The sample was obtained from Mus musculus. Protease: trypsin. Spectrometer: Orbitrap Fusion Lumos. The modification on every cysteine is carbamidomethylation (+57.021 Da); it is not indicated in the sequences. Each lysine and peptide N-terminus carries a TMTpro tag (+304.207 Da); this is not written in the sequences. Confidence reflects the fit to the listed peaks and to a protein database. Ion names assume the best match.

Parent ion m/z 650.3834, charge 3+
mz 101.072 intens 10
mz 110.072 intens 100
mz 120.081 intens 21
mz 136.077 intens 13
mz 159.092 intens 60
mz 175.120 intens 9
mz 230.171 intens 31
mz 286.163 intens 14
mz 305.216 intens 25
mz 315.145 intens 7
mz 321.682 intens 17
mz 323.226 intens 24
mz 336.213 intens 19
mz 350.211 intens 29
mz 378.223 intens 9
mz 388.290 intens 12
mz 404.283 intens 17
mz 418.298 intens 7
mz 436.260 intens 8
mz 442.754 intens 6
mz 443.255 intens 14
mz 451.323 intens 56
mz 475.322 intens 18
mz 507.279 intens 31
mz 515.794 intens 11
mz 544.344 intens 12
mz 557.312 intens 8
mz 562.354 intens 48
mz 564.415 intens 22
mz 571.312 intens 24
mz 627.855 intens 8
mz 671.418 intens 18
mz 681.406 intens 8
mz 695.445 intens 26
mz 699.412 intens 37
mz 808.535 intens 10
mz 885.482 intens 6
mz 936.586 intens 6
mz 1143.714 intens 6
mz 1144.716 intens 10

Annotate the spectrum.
{"y1 +K": 451.323, "y2 +L": 564.415, "y3 +M": 695.445, "y4 +L": 808.535, "y5 +Q": 936.586, "b1 +V": 404.283, "b2 +A": 475.322, "b3 +S": 562.354, "b4 +H": 699.412, "b4^2+": 350.211, "b5 +W": 885.482, "b5^2+": 443.255, "b6^2+ +Q": 507.279, "b7^2+ +Q": 571.312, "b8^2+ +L": 627.855, "b3-18": 544.344, "b4-18": 681.406, "a4": 671.418, "int WQ": 315.145, "Imm-Q": 101.072, "Imm-H": 110.072, "Imm-W": 159.092, "whole tag": 305.216}

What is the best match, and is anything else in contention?
VASHWQQLMLK
P(correct): 99%

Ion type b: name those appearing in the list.
b1, b2, b3, b4, b5, b6, b7 and b8.